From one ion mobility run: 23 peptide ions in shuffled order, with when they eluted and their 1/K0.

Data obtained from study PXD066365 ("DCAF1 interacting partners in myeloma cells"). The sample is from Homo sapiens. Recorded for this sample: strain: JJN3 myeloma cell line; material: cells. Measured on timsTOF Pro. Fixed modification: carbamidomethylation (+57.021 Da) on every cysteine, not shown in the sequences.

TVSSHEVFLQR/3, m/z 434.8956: 44.3 min, 1/K0 0.736
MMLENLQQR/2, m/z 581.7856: 57.9 min, 1/K0 0.904
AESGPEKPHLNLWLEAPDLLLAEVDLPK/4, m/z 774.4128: 111.3 min, 1/K0 1.055
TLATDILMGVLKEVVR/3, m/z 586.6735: 116.9 min, 1/K0 0.875
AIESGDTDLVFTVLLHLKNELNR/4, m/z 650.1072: 112.0 min, 1/K0 0.893
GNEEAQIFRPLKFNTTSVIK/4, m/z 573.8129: 84.1 min, 1/K0 0.870
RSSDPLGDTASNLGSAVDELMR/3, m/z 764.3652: 100.2 min, 1/K0 0.879
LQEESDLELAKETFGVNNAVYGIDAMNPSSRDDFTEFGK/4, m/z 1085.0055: 103.3 min, 1/K0 1.122
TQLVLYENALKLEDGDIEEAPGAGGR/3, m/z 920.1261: 95.0 min, 1/K0 1.093
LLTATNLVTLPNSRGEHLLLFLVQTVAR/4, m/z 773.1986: 112.3 min, 1/K0 0.949
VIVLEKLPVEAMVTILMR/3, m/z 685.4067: 113.7 min, 1/K0 0.970
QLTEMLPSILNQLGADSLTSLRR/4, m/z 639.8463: 110.5 min, 1/K0 0.908
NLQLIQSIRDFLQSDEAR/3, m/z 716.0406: 108.3 min, 1/K0 0.942
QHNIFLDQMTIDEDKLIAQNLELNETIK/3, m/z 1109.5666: 106.5 min, 1/K0 1.094
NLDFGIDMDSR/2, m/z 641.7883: 83.5 min, 1/K0 0.920
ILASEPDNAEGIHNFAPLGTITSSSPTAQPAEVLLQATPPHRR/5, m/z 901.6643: 95.8 min, 1/K0 1.050
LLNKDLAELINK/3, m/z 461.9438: 77.0 min, 1/K0 0.755
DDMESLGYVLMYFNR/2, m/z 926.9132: 113.3 min, 1/K0 1.120
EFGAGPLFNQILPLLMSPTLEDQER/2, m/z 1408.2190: 118.7 min, 1/K0 1.384
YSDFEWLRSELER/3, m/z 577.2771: 94.5 min, 1/K0 0.864
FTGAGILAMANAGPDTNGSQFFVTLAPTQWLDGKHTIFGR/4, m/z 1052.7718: 112.7 min, 1/K0 1.140
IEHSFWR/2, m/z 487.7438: 45.2 min, 1/K0 0.809
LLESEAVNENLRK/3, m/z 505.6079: 50.0 min, 1/K0 0.805